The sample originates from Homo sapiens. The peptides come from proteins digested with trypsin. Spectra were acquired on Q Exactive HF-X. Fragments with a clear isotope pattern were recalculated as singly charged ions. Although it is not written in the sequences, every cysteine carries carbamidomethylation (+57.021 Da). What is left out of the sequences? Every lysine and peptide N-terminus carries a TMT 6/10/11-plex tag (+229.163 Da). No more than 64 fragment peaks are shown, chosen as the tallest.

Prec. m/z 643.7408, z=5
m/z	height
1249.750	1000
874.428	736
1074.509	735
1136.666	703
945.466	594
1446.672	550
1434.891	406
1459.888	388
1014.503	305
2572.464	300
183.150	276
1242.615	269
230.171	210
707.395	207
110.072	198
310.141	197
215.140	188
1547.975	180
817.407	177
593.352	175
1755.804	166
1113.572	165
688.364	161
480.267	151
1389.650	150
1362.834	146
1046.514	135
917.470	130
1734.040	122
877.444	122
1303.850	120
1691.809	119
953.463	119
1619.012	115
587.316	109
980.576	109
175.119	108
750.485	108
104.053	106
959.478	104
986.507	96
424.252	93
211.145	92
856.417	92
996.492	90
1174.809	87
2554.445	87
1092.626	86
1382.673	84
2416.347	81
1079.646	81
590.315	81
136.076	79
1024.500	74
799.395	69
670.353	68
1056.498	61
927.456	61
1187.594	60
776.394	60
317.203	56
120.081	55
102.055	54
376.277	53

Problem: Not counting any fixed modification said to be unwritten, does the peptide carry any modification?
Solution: Yes. Present: oxidation on M9.

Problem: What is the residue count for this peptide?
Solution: 24 residues in total.

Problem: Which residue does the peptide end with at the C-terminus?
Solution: R, that is, arginine.

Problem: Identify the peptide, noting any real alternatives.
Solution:
  SSWWTHVEM(ox)GPPDPILGVTEAFKR (prob. 99%)

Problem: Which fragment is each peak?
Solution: 175.119 [y1+] | 750.485 [y4+] | 980.576 [y6+] | 1079.646 [y7+] | 1136.666 [y8+] | 1249.750 [y9+] | 1362.834 [y10+] | 1459.888 [y11+] | 317.203 [b1+] | 590.315 [b3+] | 776.394 [b4+] | 877.444 [b5+] | 1014.503 [b6+] | 1113.572 [b7+] | 1242.615 [b8+] | 1389.650 [b9+] | 1446.672 [b10+] | 1755.804 [b13+] | 996.492 [b6-H2O+] | 1382.673 [b10-CH4SO+] | 1691.809 [b13-CH4SO+] | 986.507 [a6+] | 183.150 [internal PI-CO] | 211.145 [internal PI] | 310.141 [internal PPD] | 102.055 [E immonium] | 104.053 [M immonium] | 110.072 [H immonium] | 120.081 [F immonium] | 230.171 [intact tag]

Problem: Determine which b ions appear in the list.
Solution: b1, b3, b4, b5, b6, b7, b8, b9, b10 and b13.

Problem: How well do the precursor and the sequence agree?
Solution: The deviation from the calculated m/z of 643.7410 is -0.3 ppm.

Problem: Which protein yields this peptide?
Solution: Aspartate aminotransferase, mitochondrial (GOT2, P00505), residues 30 to 53.